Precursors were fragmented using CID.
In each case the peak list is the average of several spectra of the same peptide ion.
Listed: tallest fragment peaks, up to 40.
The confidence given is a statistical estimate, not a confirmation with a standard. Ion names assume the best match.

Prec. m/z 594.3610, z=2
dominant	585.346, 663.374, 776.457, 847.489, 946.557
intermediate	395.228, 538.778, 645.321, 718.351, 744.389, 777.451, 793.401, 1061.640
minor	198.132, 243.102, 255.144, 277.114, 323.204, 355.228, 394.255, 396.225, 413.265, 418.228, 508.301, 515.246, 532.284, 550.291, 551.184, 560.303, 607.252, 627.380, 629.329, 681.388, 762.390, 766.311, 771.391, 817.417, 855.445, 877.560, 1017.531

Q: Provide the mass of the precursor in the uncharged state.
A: 1186.707 Da, found by subtracting 1.00728 from the m/z and multiplying the difference by 2.

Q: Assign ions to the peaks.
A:
- 277.114: int EF
- 323.204: b3-H2O
- 395.228: b4-NH3
- 396.225: b4-NH3 13C
- 508.301: b5-NH3
- 532.284: y4-H2O
- 550.291: y4
- 585.346: precursor-H2O(2+)
- 663.374: y5
- 776.457: y6
- 777.451: y6 13C
- 847.489: y7
- 946.557: y8

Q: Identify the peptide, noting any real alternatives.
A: QIVALLEFVR [99%]